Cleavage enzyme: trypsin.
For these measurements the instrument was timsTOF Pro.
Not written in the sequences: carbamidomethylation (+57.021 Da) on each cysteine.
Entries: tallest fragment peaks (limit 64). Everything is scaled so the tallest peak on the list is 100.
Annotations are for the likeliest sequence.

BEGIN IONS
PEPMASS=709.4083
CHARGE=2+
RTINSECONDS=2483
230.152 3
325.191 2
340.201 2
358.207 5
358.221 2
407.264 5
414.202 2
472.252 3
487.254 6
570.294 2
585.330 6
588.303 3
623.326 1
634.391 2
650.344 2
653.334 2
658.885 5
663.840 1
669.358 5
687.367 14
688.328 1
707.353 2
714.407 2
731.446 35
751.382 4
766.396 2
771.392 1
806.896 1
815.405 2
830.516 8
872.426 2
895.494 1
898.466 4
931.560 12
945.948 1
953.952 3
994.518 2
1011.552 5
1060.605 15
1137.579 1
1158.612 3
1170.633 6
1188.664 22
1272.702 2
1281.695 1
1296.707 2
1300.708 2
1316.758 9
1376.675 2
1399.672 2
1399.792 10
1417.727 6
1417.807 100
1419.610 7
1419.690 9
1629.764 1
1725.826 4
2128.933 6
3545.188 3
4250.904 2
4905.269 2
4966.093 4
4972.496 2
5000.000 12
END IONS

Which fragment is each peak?
407.26  y3 +FIK
634.39  y5 +NI
731.45  y6 +P
830.52  y7 +V
931.56  y8 +T
1060.61  y9 +E
1188.66  y10 +Q
1316.76  y11 +K
658.89  y11(2+)
230.15  b2 +TK
358.21  b3 +Q
487.25  b4 +E
588.30  b5 +T
687.37  b6 +V
898.47  b8 +PN
1011.55  b9 +I
1158.61  b10 +F
714.41  y6-NH3
1170.63  y10-H2O
340.20  b3-H2O
570.29  b5-H2O
669.36  b6-H2O
766.40  b7-H2O
994.52  b9-NH3
1417.81  p
472.25  internal-PNIF

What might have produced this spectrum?
TKQETVPNIFIK (confidence 99%)

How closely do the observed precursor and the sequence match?
From the calculated m/z, 709.4061, an error of +3.1 ppm follows.

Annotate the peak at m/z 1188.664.
That's y10 at m/z 1188.664, in other words the last 10 residues (QETVPNIFIK), charge 1+.